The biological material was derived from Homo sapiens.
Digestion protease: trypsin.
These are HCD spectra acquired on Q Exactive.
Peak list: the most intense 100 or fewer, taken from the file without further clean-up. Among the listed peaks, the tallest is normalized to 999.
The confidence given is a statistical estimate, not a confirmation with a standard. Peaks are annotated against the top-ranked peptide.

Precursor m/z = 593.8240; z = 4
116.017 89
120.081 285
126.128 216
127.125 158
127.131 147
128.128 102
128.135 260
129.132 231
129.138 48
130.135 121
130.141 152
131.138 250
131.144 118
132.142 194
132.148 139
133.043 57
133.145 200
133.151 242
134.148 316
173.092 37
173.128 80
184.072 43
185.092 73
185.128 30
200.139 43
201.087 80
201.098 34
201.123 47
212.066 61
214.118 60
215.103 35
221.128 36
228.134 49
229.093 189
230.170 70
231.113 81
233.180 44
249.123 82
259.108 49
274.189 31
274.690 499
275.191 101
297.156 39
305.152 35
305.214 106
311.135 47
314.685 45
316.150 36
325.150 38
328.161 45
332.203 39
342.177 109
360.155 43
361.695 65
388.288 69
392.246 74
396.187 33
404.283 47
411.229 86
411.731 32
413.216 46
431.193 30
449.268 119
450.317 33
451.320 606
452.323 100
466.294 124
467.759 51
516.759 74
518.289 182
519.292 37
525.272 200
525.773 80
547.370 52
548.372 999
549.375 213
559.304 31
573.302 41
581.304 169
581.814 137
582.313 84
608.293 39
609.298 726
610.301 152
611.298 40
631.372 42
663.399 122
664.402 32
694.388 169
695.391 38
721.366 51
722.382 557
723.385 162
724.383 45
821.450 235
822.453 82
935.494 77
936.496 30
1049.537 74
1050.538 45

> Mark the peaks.
- 451.320: y_1 +K(tmtpro)
- 548.372: y_2 +P
- 274.690: y_2²⁺
- 663.399: y_3 +D
- 332.203: y_3²⁺
- 392.246: b_1 +(tmtpro)-S
- 449.268: b_2 +G
- 609.298: b_3 +C(cam)
- 722.382: b_4 +I
- 821.450: b_5 +V
- 935.494: b_6 +N
- 1049.537: b_7 +N
- 581.304: a_3
- 694.388: a_4
- 173.092: int(AE-CO)
- 173.128: int(TV-CO)
- 185.128: int(LA)
- 200.139: int(NL-CO)
- 201.087: int(AE)
- 201.098: int(NN-CO)
- 201.123: int(TV)
- 214.118: int(VN)
- 215.103: int(VD)
- 221.128: int(FT-CO)
- 228.134: int(NL)
- 229.093: int(NN)
- 231.113: int(FT-H2O)
- 249.123: int(FT)
- 316.150: int(TVD)
- 328.161: int(VNN)
- 342.177: int(NNL)
- 413.216: int(NNLA)
- 120.081: imm(F)
- 133.043: imm(C(cam))
- 305.214: cleaved tag
- 126.128: reporter ion
- 127.125: reporter ion
- 127.131: reporter ion
- 128.128: reporter ion
- 128.135: reporter ion
- 129.132: reporter ion
- 129.138: reporter ion
- 130.135: reporter ion
- 130.141: reporter ion
- 131.138: reporter ion
- 131.144: reporter ion
- 132.142: reporter ion
- 132.148: reporter ion
- 133.145: reporter ion
- 133.151: reporter ion
- 134.148: reporter ion
- 275.191: y_2²⁺ iso1
- 452.323: y_1 iso1
- 549.375: y_2 iso1
- 610.301: b_3 iso1
- 664.402: y_3 iso1
- 695.391: a_4 iso1
- 723.385: b_4 iso1
- 724.383: b_4 iso2
- 822.453: b_5 iso1
- 936.496: b_6 iso1
- 1050.538: b_7 iso1

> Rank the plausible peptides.
(tmtpro)-SGC(cam)IVNNLAEFTVDPK(tmtpro)
Probability correct: 99%

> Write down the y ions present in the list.
y1, y2 and y3.

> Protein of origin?
Filamin-B (FLNB, O75369), residues 658 to 673.

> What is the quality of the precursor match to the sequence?
Calculation gives m/z 593.8248, hence an error of -1.4 ppm.